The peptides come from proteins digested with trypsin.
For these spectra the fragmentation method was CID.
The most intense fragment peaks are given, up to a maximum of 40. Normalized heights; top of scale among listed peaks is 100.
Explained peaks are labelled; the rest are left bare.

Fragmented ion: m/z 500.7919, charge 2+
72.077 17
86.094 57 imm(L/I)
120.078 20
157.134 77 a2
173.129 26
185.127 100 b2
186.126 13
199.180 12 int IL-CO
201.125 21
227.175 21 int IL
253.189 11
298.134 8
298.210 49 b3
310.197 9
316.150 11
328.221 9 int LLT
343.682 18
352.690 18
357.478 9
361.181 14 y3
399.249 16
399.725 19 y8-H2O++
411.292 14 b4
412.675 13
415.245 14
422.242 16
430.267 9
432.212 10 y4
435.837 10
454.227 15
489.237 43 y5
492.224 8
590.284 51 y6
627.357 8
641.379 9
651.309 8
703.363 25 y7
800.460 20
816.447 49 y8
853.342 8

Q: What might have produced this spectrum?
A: AILLTGAGER
ID confidence: confident
Runners-up: -

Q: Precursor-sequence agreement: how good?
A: The calculated m/z equals 500.7929; accordingly, the error equals -2.0 ppm.

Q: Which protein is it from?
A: enoyl-CoA hydratase (fadB, I3R8E2), residues 448 to 457.

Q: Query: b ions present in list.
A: b2, b3 and b4.

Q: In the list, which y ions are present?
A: y3, y4, y5, y6, y7 and y8.